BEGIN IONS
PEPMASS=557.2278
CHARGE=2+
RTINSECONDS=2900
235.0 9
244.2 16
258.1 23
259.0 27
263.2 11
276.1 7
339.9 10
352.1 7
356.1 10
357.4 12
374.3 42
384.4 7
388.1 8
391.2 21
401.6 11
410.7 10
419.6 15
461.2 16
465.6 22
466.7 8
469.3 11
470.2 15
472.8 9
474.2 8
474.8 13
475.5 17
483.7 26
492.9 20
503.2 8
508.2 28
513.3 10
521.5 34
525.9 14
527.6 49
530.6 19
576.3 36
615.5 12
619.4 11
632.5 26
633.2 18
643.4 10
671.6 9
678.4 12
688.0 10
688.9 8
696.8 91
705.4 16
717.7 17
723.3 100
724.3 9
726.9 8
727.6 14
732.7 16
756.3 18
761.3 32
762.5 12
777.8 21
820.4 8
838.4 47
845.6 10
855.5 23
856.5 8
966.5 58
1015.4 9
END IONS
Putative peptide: HYSSTFDQE
Assignment confidence: 99%
Monoisotopic mass: 1112.4411 Da | Error: -0.0 ppm | Bond coverage: 5 of 8 | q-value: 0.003 | Source protein: Extragenic suppressor of kinetochore protein 1 (ekc1, O74511) | Protein positions: 618-626 | Species: Schizosaccharomyces pombe | Observed mass: 1112.441 Da | Stretches of unproven order: H1-S3, S4-T5
Fragment ions: y(2) at 276.1, y(3) at 391.2, b(3) at 388.1, b(5) at 576.3, b(6) at 723.3, b(7) at 838.4, b(8) at 966.5, b(6)-H2O at 705.4, b(7)-H2O at 820.4, b(6) isotope at 724.3

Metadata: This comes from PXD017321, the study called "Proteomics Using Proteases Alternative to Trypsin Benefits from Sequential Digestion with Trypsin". Taxonomy: Schizosaccharomyces pombe OY26. Instrument: LTQ Orbitrap Elite; fragmentation: CID. The fragment scans are low resolution (about ±0.5 m/z).